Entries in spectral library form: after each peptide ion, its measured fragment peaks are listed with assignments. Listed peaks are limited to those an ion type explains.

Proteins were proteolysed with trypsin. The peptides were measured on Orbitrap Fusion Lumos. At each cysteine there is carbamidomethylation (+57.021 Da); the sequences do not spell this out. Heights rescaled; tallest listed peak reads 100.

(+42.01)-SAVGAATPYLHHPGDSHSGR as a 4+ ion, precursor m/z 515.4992
101.071 4 int. GA-CO
110.071 5 imm H
127.087 2 int. PG-CO
129.066 5 int. GA
143.118 4 int. AV-CO
155.081 4 int. PG
157.097 2 int. VG
171.113 2 int. AV
173.092 4 a2
183.076 15 b2-H2O
200.103 7 int. GAA
201.087 3 b2
228.134 2 int. AVG
233.128 2 int. PY-CO
261.123 3 int. PY
272.159 6 a3
275.125 4 int. HH
300.151 12 b3
319.172 2 y3
329.181 4 a4
357.177 5 b4
388.209 2 int. LHH
414.213 2 int. YLH
511.266 4 int. PYLH
543.262 9 y5
648.324 10 int. PYLHH
715.310 4 y7
812.363 57 y8
931.408 3 y9-H2O
949.422 20 y9
1086.483 15 y10
1199.562 9 y11
1362.628 13 y12
1441.670 4 y13-H2O
1459.680 100 y13
1542.719 4 y14-H2O
1560.726 21 y14
1613.756 9 y15-H2O
1684.790 2 y16-H2O
1741.816 8 y17-H2O
1759.819 5 y17
Confidence in the match: high

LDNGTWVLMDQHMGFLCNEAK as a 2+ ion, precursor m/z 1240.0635
147.112 15 y1
159.091 25 imm W
218.149 22 y2
229.119 10 b2
255.108 18 int. NGT-H2O
258.160 10 int. WV-CO
273.119 12 int. NGT
286.154 18 int. WV
288.134 12 int. TW
329.183 13 y3-H2O
347.192 11 y3
399.237 9 int. WVL
404.123 16 int. CNE
444.215 10 y4-NH3
461.234 26 y4
483.218 25 b5-H2O
484.200 17 b5-NH3
501.229 15 b5
512.194 12 int. MDQH
621.267 60 y5
669.298 26 b6-H2O
670.287 24 b6-NH3
687.312 10 b6
734.348 44 y6
768.371 14 b7-H2O
769.357 22 b7-NH3
881.424 23 y7
938.438 100 y8
1069.480 91 y9
1189.495 9 y10-NH3
1206.532 64 y10
1317.559 40 y11-NH3
1334.599 10 y11
1449.619 37 y12
1580.649 20 y13
1581.677 17 b14-NH3
1693.735 58 y14
Confidence in the match: high

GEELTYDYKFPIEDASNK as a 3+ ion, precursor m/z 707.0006
102.055 10 imm E
120.081 8 imm F
129.102 46 y1-H2O
136.075 23 imm Y
147.113 15 y1
159.076 38 a2
187.071 61 b2
316.113 33 b3
380.145 21 int. TYD
419.224 17 y4
534.250 13 y5
663.295 24 y6
672.305 9 b11(2+)
776.378 12 y7
873.430 100 y8
1020.497 53 y9
1426.682 7 y12
1589.749 13 y13
1690.793 20 y14
1803.878 9 y15
1932.934 11 y16
Confidence in the match: high

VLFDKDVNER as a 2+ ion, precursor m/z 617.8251
120.081 10 imm F
175.119 9 y1
185.165 33 a2
213.159 18 b2
233.165 4 int. LF-CO
235.107 2 int. FD-CO
244.093 2 int. NE
244.129 3 int. DK
261.159 1 int. LF
263.102 2 int. FD
304.161 1 y2
376.186 2 int. LFD
391.196 1 int. FDK
401.178 1 y3-NH3
418.203 5 y3
475.256 1 b4
506.224 2 int. FDKD
517.272 18 y4
632.299 28 y5
718.373 2 b6
743.367 4 y6-NH3
760.393 38 y6
858.397 2 y7-NH3
875.420 49 y7
1004.476 6 y8-H2O
1005.465 3 y8-NH3
1022.488 100 y8
1118.549 1 y9-NH3
1135.572 33 y9
Confidence in the match: high

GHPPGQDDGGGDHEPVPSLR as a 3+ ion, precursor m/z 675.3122
110.071 12 imm H
167.093 12 a2
169.133 2 int. PV-CO
175.119 7 y1
195.087 38 b2
197.128 1 int. PV
235.118 1 int. HP
267.108 2 int. HE
283.140 1 int. PGQ
292.140 2 b3
380.193 1 int. PPGQ
398.168 2 int. PGQD
455.263 5 y4-NH3
467.760 2 y8(2+)
472.286 17 y4
495.220 3 int. PPGQD
513.190 3 int. PGQDD
571.352 2 y5
610.246 5 int. PPGQDD
610.808 3 y12(2+)
614.242 2 b13(2+)
668.408 70 y6
797.450 10 y7
857.891 4 y17-H2O(2+)
858.382 3 y17-NH3(2+)
906.418 3 y18-H2O(2+)
934.508 10 y8
1090.415 2 b12
1220.600 5 y12
1635.736 11 y16
1732.786 37 y17
1811.825 4 y18-H2O
1829.836 100 y18
Confidence in the match: high

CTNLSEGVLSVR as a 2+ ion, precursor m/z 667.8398
133.043 17 a1
175.119 9 y1
200.139 4 int. NL-CO
228.134 2 int. NL
234.090 17 a2
244.074 10 b2-H2O
262.085 25 b2
274.187 3 y2
329.181 1 int. TNL
344.193 2 y3-NH3
348.133 1 a3
358.117 14 b3-H2O
359.102 3 b3-NH3
361.218 11 y3
376.127 26 b3
457.277 2 y4-NH3
461.217 4 a4
471.201 1 b4-H2O
472.188 1 b4-NH3
474.302 15 y4
489.212 7 b4
573.370 4 y5
630.392 36 y6
741.422 4 y7-H2O
759.434 32 y7
828.453 6 y8-H2O
846.466 100 y8
941.539 2 y9-H2O
942.528 1 y9-NH3
959.549 29 y9
1056.568 10 y10-NH3
1073.592 46 y10
1157.614 2 y11-NH3
1174.635 6 y11
Confidence in the match: high